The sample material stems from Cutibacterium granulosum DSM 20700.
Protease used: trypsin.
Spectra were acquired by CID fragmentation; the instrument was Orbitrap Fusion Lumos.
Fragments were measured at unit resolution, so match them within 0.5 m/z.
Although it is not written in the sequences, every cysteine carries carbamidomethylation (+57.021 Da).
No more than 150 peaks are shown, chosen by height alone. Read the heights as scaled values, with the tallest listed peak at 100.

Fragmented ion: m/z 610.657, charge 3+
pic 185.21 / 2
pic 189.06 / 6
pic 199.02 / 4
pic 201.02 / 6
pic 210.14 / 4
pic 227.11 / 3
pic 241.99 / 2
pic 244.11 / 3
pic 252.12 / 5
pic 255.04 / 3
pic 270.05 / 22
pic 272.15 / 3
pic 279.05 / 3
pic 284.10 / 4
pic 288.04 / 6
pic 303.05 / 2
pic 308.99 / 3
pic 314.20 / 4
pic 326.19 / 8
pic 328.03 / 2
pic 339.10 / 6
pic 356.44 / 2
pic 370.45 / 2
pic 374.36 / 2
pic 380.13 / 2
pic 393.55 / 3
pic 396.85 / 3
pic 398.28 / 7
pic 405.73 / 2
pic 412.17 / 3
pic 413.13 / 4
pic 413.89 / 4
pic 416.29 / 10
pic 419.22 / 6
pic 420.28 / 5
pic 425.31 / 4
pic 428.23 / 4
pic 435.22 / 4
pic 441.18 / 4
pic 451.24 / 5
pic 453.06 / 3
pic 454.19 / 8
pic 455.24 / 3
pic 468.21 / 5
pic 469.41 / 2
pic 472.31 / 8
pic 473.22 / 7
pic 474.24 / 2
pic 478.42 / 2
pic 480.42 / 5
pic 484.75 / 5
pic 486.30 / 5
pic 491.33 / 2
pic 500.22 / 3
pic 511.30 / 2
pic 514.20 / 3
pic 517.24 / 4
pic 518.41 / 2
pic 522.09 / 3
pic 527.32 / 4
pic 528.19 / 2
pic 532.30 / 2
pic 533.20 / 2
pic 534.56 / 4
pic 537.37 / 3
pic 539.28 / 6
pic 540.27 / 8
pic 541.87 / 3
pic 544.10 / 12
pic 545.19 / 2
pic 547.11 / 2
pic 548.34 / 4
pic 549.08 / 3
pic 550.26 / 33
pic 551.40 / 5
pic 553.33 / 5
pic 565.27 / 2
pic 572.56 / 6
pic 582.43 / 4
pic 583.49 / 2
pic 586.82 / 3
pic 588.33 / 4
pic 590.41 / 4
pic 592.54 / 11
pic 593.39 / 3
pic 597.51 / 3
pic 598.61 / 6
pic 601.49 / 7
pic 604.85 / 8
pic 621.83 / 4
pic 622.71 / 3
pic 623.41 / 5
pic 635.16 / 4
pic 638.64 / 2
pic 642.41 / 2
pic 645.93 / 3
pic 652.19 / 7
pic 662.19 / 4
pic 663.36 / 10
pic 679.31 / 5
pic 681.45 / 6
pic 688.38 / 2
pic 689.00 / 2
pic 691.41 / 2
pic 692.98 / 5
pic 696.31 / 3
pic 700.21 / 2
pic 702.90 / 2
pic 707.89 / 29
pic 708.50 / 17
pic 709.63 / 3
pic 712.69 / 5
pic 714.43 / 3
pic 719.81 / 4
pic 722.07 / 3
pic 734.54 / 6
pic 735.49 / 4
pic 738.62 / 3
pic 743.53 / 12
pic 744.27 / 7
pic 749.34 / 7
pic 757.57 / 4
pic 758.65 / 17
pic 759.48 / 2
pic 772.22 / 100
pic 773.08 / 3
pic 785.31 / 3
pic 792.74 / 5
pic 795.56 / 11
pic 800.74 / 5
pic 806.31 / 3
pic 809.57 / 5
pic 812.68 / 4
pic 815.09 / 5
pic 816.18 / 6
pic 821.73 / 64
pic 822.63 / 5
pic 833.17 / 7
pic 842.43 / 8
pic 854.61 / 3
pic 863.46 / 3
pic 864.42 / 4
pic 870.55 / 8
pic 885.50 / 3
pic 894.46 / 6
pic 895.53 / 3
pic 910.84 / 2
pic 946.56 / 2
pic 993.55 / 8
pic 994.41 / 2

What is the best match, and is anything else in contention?
1. STVGAGDSSLAGFLLAHAR, probability 99%

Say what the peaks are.
mz,ion
189.06,b2
270.05,b3-18
416.29,b5
454.19,y4
550.26,y5-17
551.40,y5-17 iso1
588.33,b7
663.36,y6-17
707.89,y14^2
743.53,y15^2
772.22,y16^2
821.73,y17^2
946.56,b11

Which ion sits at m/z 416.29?
m/z 416.29, ion b5, the first 5 residues (STVGA), charge 1+.

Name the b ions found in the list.
b2, b5, b7 and b11.

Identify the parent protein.
1-phosphofructokinase (L860_08820, A0A9X5R0Q5), residues 256 to 274 (not unique: other genes encoding it, 1).